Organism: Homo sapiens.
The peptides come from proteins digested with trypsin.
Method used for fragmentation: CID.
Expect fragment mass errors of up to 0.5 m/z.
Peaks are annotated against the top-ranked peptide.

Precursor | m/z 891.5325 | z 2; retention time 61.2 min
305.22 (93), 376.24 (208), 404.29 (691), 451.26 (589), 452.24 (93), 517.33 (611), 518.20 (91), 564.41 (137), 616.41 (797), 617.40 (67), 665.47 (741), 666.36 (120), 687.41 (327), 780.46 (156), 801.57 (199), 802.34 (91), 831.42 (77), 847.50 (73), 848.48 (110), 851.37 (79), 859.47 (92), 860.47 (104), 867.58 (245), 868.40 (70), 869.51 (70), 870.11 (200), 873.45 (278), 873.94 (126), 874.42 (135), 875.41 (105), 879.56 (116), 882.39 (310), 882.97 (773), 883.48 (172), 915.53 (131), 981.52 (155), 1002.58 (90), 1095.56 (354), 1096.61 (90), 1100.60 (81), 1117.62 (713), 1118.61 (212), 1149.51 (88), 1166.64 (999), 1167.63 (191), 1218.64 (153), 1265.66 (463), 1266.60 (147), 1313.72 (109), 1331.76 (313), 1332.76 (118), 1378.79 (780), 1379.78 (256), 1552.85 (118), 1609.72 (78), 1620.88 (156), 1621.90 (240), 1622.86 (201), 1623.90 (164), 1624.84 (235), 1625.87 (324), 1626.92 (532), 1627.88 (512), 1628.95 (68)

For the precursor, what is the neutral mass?
Neutral mass: 1781.050 Da; formula: (m/z − 1.00728) × 2.

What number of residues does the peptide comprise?
The peptide is 11 residues long.

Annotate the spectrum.
ion	m/z
a1	376.24
b1	404.29
y1	451.26
y1 isotope	452.24
b2	517.33
b2 isotope	518.20
y2	564.41
b3	616.41
b3 isotope	617.40
y3	665.47
y3 isotope	666.36
b4	687.41
y4	780.46
b5	801.57
y5	867.58
y5 isotope	868.40
p-H2O^2	882.97
b6	915.53
y6	981.52
b7	1002.58
y7	1095.56
y7 isotope	1096.61
b8-NH3	1100.60
b8	1117.62
b8 isotope	1118.61
y8-NH3	1149.51
y8	1166.64
y8 isotope	1167.63
b9	1218.64
y9	1265.66
y9 isotope	1266.60
b10-H2O	1313.72
b10	1331.76
b10 isotope	1332.76
y10	1378.79
y10 isotope	1379.78

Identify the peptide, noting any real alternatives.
{"(tmtpro)-VLVANNSDTLK(tmtpro)": "99%"}

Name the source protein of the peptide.
F-box/LRR-repeat protein 3 (FBXL3, Q9UKT7), residues 191 to 201.

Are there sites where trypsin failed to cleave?
No site was missed.

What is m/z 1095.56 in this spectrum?
m/z 1095.56 = y7; the last 7 residues (NNSDTLK), charge 1+.

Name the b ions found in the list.
b1, b2, b3, b4, b5, b6, b7, b8, b9 and b10.